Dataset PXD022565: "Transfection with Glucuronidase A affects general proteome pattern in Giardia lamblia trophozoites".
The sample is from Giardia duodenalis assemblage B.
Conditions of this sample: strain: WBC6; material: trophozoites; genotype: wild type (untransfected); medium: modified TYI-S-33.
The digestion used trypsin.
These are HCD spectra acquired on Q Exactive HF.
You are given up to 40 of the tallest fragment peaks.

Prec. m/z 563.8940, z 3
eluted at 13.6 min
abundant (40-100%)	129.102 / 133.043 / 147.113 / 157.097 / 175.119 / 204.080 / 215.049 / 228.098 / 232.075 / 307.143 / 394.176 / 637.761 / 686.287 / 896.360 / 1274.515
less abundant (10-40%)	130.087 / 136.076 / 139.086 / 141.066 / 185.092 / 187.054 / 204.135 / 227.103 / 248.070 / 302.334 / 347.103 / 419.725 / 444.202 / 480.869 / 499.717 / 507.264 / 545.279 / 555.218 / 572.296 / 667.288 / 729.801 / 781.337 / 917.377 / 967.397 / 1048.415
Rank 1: AC(cam)SPPEMDDDKHC(cam)K (confidence 99%)
Modified residues: carbamidomethylation on C2 and carbamidomethylation on C13
Formula: C66H104N20O26S3
Theoretical neutral mass: 1688.6593 Da
Mass error: +0.5 ppm
Backbone bonds with an ion: 9 of 13
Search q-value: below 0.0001
Order not shown by the fragments: A1-C2, P5-E6
Marked peaks:
* 204.080 = a2
* 686.287 = y11(2+)
* 232.075 = b2
* 157.097 = int. SP-CO
* 129.102 = y1-H2O
* 307.143 = y2
* 1274.515 = y10
* 637.761 = y10(2+)
* 133.043 = imm C(cam)
* 147.113 = y1
* 185.092 = int. SP
* 729.801 = y12(2+)
* 444.202 = y3
* 130.087 = y1-NH3
* 572.296 = y4
* 1048.415 = y8
* 917.377 = y7
* 248.070 = int. C(cam)S
* 227.103 = int. PE